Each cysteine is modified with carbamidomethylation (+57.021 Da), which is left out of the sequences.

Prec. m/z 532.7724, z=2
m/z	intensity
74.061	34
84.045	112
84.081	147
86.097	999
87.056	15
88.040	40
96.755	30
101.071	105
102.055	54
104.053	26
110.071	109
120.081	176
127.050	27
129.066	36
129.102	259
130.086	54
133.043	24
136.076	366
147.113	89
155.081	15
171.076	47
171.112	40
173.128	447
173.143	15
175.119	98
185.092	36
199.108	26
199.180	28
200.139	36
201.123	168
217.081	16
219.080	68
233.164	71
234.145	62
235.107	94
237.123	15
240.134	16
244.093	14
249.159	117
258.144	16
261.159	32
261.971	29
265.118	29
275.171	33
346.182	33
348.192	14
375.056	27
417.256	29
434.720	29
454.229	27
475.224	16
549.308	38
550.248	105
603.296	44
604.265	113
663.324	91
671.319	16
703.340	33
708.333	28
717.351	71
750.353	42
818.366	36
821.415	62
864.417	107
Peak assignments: 86.097 [immonium L/I] | 173.128 [a(2)] | 120.081 [immonium F] | 201.123 [b(2)] | 604.265 [y(5)] | 84.045 [immonium E-H2O] | 864.417 [y(7)] | 175.119 [y(1)] | 717.351 [y(6)] | 233.164 [internal-FL-CO] | 102.055 [immonium E] | 74.061 [a(1)] | 346.182 [y(3)] | 261.159 [internal-FL] | 475.224 [y(4)] | 87.056 [immonium N] | 244.093 [internal-EN] | 348.192 [b(3)]
Proposed peptide: TVFLEENGR - 0.99
Modified residues: none
Elemental formula: C46H73N13O16
Mass error: +0.4 ppm
Explained intensity: 49%
Cleavages seen: 6 of 8
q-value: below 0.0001
Measured neutral mass: 1063.530 Da
Order taken from the database: T1-V2, N7-G8

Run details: The sample originates from Trichoplax sp. H2. Conditions of this sample: material: whole animals. Peptides were generated by digestion with trypsin. Setup: Q Exactive, HCD.